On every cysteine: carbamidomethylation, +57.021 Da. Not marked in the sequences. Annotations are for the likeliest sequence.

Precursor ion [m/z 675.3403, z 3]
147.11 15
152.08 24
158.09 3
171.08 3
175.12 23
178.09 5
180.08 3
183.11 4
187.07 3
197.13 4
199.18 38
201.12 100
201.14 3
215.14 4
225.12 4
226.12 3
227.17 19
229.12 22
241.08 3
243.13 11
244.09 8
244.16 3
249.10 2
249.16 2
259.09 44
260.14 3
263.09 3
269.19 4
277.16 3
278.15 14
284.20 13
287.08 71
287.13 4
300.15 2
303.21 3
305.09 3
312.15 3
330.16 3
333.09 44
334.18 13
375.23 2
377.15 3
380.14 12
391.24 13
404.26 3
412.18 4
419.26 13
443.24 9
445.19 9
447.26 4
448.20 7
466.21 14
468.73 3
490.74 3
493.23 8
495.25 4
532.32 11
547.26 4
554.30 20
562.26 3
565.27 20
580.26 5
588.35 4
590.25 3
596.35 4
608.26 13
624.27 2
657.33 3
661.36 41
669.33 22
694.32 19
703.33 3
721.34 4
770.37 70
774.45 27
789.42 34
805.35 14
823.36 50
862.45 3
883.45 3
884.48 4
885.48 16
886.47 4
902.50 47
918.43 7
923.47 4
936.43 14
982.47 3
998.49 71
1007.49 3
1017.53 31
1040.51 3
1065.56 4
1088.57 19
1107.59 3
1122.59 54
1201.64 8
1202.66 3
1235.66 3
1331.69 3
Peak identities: {"823.36": "b7", "902.50": "y7", "661.36": "y5", "1017.53": "y8", "774.45": "y6", "152.08": "a1", "175.12": "y1", "669.33": "p-H2O(3+)", "565.27": "b5", "1088.57": "y9", "694.32": "b6", "885.48": "y7-NH3", "805.35": "b7-H2O", "466.21": "b4", "532.32": "y4", "443.24": "y7-NH3(2+)", "918.43": "b8-H2O", "448.20": "b4-H2O", "547.26": "b5-H2O", "412.18": "b7(2+)", "287.13": "internal SQA", "180.08": "b1", "657.33": "y11-NH3(2+)", "404.26": "y3", "158.09": "y1-NH3", "303.21": "y2", "468.73": "b8(2+)", "1007.49": "b9", "377.15": "b3-H2O", "300.15": "internal AVE", "249.10": "b2-H2O"}
What it could be:
  [+42.0106]-HSQAVEELADQLEQTKR | moderate

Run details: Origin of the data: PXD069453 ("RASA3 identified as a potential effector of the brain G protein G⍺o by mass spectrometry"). The origin of the sample is Mus musculus. Sample details: material: whole brain lysate immunoprecipitate; treatment: control IgG IP; extract: gel plug in-gel tryptic digest. Protein digestion was performed with trypsin. Acquired on Q Exactive Plus with HCD.